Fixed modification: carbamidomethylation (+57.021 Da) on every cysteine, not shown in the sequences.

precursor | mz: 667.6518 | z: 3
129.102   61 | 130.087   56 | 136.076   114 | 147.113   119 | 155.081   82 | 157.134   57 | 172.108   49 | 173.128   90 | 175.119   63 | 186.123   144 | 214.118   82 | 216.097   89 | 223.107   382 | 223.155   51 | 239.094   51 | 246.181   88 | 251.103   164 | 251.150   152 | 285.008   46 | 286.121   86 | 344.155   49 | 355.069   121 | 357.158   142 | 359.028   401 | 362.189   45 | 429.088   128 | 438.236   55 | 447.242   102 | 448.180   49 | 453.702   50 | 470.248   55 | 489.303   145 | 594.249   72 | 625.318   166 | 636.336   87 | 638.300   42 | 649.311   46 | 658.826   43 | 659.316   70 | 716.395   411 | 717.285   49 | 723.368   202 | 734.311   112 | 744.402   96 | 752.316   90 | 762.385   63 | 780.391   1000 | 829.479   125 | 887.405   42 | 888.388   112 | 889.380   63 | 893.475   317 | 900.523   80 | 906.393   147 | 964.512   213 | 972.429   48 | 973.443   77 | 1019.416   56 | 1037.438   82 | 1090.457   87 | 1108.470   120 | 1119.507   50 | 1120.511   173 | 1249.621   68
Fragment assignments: 147.113 [y1], 246.181 [y2], 173.128 [y3 2+], 489.303 [y5], 636.336 [y6], 723.368 [y7], 362.189 [y7 2+], 780.391 [y8], 893.475 [y9], 447.242 [y9 2+], 964.512 [y10], 1249.621 [y13], 625.318 [y13 2+], 251.103 [b2], 594.249 [b5], 752.316 [b7], 906.393 [b9], 1037.438 [b10], 1108.470 [b11], 129.102 [y1-H2O], 130.087 [y1-NH3], 716.395 [y8-CH4SO], 762.385 [y8-H2O], 829.479 [y9-CH4SO], 438.236 [y9-H2O 2+], 448.180 [b4-H2O], 734.311 [b7-H2O], 888.388 [b9-H2O], 1019.416 [b10-H2O], 1090.457 [b11-H2O], 223.107 [a2], 155.081 [internal PG], 216.097 [internal SQ], 286.121 [internal PGM], 344.155 [internal SQQ], 357.158 [internal PGMA], 136.076 [Y immonium]
Likeliest peptide: SYSQQGTPGMALGSM(+15.99)GSVVK
Confidence: secure
Molecular formula: C83H137N23O30S2 | Theoretical neutral mass: 1999.9343 Da | Protein: Transcription factor SOX-2 (SOX2, P48431) | Position in protein: 226-245 | Observed mass: 1999.934 Da

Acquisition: Sample species: Homo sapiens. Fragmentation was carried out by HCD.